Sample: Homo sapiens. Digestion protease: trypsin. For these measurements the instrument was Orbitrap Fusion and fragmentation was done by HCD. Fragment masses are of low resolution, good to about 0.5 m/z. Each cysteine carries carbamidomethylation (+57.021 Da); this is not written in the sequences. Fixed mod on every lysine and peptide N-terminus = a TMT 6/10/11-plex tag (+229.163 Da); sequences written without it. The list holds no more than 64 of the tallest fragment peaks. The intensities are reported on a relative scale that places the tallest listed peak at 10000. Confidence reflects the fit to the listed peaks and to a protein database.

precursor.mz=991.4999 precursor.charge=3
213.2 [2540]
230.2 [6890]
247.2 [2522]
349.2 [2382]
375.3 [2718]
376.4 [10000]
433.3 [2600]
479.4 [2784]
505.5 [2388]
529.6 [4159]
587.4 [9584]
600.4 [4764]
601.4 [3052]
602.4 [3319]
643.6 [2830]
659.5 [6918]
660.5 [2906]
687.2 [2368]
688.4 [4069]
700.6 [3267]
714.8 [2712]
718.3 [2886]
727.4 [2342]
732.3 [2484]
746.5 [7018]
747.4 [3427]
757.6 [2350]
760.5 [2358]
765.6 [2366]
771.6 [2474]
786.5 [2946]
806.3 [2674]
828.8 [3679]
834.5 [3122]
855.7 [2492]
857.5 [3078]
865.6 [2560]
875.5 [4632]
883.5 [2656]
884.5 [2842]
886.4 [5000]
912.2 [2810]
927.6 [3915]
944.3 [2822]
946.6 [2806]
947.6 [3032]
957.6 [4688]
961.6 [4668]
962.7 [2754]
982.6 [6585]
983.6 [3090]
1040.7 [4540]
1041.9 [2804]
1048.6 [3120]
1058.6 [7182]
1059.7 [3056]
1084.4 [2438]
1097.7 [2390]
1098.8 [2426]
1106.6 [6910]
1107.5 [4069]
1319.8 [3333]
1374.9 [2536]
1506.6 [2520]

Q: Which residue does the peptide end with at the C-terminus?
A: It is lysine (K).

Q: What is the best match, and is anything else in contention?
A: DLEPSDATYTALFNVCAESPWK [0.99]

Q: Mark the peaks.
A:
- 376.4: y1
- 659.5: y3
- 746.5: y4
- 875.5: y5
- 946.6: y6
- 1106.6: y7
- 1319.8: y9
- 587.4: b3
- 886.4: b6
- 957.6: b7
- 479.4: b7++
- 1058.6: b8
- 884.5: b14++
- 688.4: b11-H2O++
- 1040.7: b17-H2O++
- 660.5: y3 isotope
- 747.4: y4 isotope
- 1059.7: b8 isotope
- 1107.5: y7 isotope